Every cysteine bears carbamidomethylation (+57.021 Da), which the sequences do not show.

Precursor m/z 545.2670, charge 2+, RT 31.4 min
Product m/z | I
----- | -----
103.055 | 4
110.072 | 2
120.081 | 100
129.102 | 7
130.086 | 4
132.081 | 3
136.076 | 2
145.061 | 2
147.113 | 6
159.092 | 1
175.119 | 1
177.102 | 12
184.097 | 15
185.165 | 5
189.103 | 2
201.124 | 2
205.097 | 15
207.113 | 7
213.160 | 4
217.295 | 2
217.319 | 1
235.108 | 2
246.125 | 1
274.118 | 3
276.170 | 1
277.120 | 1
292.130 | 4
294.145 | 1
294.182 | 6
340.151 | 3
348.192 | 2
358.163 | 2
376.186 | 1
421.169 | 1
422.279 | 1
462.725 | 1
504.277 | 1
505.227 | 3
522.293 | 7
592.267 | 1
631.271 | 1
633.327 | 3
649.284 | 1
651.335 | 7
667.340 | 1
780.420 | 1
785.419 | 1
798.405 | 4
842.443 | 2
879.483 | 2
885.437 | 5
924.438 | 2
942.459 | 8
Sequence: FGSFEK(succ)FK (probable, 90%)
Modified residues: succinylation on K6
Molecular formula: C53H72N10O15
Calculated mass: 1088.5179 Da
Precursor mass error: +1.5 ppm
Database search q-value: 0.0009
Protein match: Superoxide dismutase [Mn], mitochondrial (Sod2, P09671)
Residues: 125-132
Neutral mass: 1088.519 Da
Peptide ends: one end was not made by the enzyme
Assigned peaks: [(120.081, "F immonium"), (129.102, "y1-H2O"), (130.086, "y1-NH3"), (145.061, "GS internal"), (147.113, "y1"), (177.102, "a2"), (205.097, "b2"), (207.113, "SF-CO internal"), (235.108, "SF internal"), (274.118, "b3-H2O"), (276.170, "y2-H2O"), (277.120, "FE internal"), (292.130, "b3"), (294.182, "y2"), (340.151, "EK(succ)-H2O internal"), (348.192, "K(succ)F-CO internal"), (358.163, "EK(succ) internal"), (376.186, "K(succ)F internal"), (421.169, "GSFE internal"), (462.725, "y7-H2O²⁺"), (505.227, "FEK(succ) internal"), (522.293, "y3"), (633.327, "y4-H2O"), (651.335, "y4"), (798.405, "y5"), (885.437, "y6"), (942.459, "y7")]

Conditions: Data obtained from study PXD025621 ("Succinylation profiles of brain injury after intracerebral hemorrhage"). The sample is from Mus musculus. The study asks how lysine succinylation of brain proteins changes after intracerebral hemorrhage in mice. Hemorrhage was induced by collagenase injection into the left striatum, with saline-injected sham controls. Brain tissue was taken 3 days later for label-free quantitative succinylproteomics, with three biological replicates per group. The protein sample was treated with trypsin for digestion. How were the spectra acquired? On Q Exactive HF, using HCD.